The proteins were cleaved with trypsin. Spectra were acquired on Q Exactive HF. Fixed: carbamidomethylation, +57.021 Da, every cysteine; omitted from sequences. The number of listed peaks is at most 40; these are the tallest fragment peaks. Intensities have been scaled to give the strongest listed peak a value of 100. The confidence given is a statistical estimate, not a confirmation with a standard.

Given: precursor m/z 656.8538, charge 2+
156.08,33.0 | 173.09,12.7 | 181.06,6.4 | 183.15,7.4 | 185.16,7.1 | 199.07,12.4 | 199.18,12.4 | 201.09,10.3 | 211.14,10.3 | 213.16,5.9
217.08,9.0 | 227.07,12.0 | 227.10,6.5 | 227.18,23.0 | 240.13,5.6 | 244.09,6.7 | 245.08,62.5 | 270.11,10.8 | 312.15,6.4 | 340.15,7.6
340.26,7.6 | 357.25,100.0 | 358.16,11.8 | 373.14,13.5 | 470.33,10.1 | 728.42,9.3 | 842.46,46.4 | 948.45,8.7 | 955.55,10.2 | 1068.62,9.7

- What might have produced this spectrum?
  EDLLNEELPLK, probability 99%

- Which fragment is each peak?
  357.25 (y3), 470.33 (y4), 728.42 (y6), 842.46 (y7), 955.55 (y8), 1068.62 (y9), 245.08 (b2), 358.16 (b3), 227.07 (b2-H2O), 340.15 (b3-H2O), 217.08 (a2), 183.15 (int. LP-CO), 199.18 (int. LL-CO), 211.14 (int. LP), 227.18 (int. LL), 244.09 (int. NE), 373.14 (int. NEE)